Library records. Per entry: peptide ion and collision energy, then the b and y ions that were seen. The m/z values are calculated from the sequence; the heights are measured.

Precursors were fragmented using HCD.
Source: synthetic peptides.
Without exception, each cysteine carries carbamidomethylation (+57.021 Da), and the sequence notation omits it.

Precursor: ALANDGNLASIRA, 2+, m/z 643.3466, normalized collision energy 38
1. 185.128 → 1000 "b2"
2. 246.156 → 160 "y2"
3. 256.166 → 140 "b3"
4. 359.240 → 110 "y3"
5. 370.208 → 20 "b4"
6. 446.272 → 520 "y4"
7. 485.235 → 20 "b5"
8. 517.309 → 680 "y5"
9. 630.393 → 300 "y6"
10. 656.300 → 10 "b7"
11. 744.436 → 160 "y7"
12. 801.458 → 650 "y8"
13. 916.485 → 340 "y9"
14. 1030.528 → 390 "y10"
15. 1101.565 → 420 "y11"

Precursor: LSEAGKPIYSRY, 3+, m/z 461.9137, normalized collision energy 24
1. 182.081 → 30 "y1"
2. 201.123 → 260 "b2"
3. 294.642 → 10 "y4^2"
4. 330.166 → 20 "b3"
5. 399.711 → 70 "y6^2"
6. 401.203 → 20 "b4"
7. 425.214 → 20 "y3"
8. 463.758 → 10 "y7^2"
9. 492.269 → 110 "y8^2"
10. 527.788 → 290 "y9^2"
11. 588.278 → 50 "y4"
12. 592.309 → 820 "y10^2"
13. 635.825 → 1000 "y11^2"
14. 798.414 → 130 "y6"

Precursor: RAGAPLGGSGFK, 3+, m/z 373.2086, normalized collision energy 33
1. 147.113 → 70 "y1"
2. 227.132 → 20 "b5^2"
3. 285.167 → 40 "b3"
4. 294.181 → 50 "y2"
5. 351.203 → 50 "y3"
6. 356.204 → 1000 "b4"
7. 438.235 → 40 "y4"
8. 453.257 → 30 "b5"
9. 495.256 → 40 "y5"
10. 552.278 → 260 "y6"
11. 566.341 → 10 "b6"
12. 665.362 → 50 "y7"

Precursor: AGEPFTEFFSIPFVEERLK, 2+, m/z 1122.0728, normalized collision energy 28
1. 258.108 → 20 "b3"
2. 416.298 → 40 "y3"
3. 502.230 → 40 "b5"
4. 545.341 → 70 "y4"
5. 603.277 → 60 "b6"
6. 674.383 → 110 "y5"
7. 732.320 → 120 "b7"
8. 773.452 → 40 "y6"
9. 871.462 → 80 "y14^2"
10. 879.388 → 130 "b8"
11. 920.520 → 30 "y7"
12. 993.522 → 670 "y16^2"
13. 1017.573 → 1000 "y8"
14. 1026.457 → 120 "b9"
15. 1049.020 → 40 "b18^2"
16. 1058.043 → 40 "y17^2"
17. 1130.657 → 100 "y9"
18. 1217.689 → 230 "y10"
19. 1226.573 → 50 "b11"
20. 1364.757 → 180 "y11"
21. 1511.826 → 140 "y12"
22. 1640.868 → 50 "y13"

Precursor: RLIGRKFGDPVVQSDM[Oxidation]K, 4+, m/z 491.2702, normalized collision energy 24
1. 147.113 → 10 "y1"
2. 294.148 → 90 "y2"
3. 312.637 → 70 "y5^2"
4. 348.542 → 130 "b9^3"
5. 362.171 → 220 "y6^2"
6. 380.893 → 150 "b10^3"
7. 409.175 → 40 "y3"
8. 413.916 → 660 "b11^3"
9. 446.938 → 290 "b12^3"
10. 460.231 → 40 "y8^2"
11. 489.625 → 90 "b13^3"
12. 496.207 → 290 "y4"
13. 522.309 → 250 "b9^2"
14. 556.978 → 20 "b15^3"
15. 570.835 → 160 "b10^2"
16. 620.370 → 1000 "b11^2"
17. 624.266 → 450 "y5"
18. 669.904 → 210 "b12^2"
19. 723.334 → 330 "y6"
20. 733.933 → 10 "b13^2"
21. 919.455 → 20 "y8"